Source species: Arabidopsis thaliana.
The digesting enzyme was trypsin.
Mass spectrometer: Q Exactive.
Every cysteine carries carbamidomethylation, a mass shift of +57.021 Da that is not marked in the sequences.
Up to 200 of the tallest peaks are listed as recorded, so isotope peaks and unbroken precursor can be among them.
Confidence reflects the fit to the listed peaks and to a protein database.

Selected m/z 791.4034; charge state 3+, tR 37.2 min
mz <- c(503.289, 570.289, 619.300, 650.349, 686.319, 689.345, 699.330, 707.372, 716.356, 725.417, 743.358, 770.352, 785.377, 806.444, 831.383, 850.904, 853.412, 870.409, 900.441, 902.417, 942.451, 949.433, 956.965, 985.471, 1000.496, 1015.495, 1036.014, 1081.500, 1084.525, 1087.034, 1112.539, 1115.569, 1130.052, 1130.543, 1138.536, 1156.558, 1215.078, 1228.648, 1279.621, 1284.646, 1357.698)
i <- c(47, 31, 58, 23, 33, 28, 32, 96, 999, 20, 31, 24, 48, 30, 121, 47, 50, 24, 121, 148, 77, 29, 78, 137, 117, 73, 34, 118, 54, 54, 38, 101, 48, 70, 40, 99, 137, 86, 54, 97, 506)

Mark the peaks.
{"619.300": "y5", "699.330": "y6-NH3", "716.356": "y6", "831.383": "y7", "850.904": "y15++", "900.441": "y16++", "902.417": "y8", "956.965": "y17++", "1000.496": "y18++", "1015.495": "y9", "1036.014": "y19++", "1115.569": "b11", "1130.052": "y21++", "1228.648": "b12", "1357.698": "b13"}

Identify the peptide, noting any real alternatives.
LSTASLVGRDDLEIADPGSNWR
ID confidence: confident, 99%

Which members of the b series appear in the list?
b11, b12 and b13.

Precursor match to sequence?
The expected m/z is 791.3995, making the error +4.9 ppm.